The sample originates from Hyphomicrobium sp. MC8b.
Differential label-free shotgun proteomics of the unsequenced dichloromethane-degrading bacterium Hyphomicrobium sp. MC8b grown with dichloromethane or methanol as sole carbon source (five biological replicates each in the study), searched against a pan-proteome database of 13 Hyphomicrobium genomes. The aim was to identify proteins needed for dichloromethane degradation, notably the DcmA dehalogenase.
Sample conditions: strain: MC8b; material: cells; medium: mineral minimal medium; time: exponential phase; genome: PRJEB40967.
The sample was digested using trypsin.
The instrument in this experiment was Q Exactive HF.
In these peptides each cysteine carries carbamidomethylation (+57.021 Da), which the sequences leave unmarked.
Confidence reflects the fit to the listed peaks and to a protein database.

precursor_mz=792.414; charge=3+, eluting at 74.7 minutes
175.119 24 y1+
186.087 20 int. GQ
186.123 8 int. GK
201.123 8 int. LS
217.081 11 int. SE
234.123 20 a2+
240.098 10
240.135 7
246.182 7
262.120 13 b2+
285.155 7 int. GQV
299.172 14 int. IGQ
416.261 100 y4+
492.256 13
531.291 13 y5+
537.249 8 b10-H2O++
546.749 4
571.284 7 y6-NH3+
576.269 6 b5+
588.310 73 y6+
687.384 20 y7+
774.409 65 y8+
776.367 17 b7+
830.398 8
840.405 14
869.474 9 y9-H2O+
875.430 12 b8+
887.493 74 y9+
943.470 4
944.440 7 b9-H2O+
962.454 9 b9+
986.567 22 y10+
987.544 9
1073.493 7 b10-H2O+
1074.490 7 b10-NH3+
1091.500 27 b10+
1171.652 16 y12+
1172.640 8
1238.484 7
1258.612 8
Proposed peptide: NFGKEAEVSEIGQVLSVGDGIAR [almost certain]
Mods: none; Molecular formula: C102H167N29O36; Cleavages seen: 15 of 22; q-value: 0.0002; Measured neutral mass: 2374.220 Da; Residues the ladder does not order: N1-F2, G3-E5, A6-E7, G12-Q13, G20-A22